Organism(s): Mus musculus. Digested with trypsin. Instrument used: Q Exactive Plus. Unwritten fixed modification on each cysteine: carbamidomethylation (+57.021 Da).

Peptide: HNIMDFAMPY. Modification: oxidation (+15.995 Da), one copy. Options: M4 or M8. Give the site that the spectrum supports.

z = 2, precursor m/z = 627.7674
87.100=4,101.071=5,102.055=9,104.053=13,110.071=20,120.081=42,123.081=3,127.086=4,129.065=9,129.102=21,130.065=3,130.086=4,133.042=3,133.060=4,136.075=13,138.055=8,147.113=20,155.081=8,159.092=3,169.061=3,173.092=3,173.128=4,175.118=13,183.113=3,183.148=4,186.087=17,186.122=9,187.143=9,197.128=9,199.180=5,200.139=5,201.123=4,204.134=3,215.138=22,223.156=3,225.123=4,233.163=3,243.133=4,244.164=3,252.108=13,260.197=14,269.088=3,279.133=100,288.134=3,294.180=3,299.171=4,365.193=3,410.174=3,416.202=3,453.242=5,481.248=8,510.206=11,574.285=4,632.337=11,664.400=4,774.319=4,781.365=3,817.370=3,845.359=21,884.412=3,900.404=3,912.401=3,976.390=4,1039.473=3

Compatible with y3 at 410.174, b6 at 774.319 and b7 at 845.359: M4. Not compatible: M8. HNIM(+15.99)DFAMPY, modified at M4.

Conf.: confident
Fragment matches:
104.053,imm M
110.071,imm H
120.081,imm F
136.075,imm Y
252.108,b2
279.133,y2
365.193,b3
410.174,y3
774.319,b6
781.365,b7-CH4SO
845.359,b7
912.401,b8-CH4SO
976.390,b8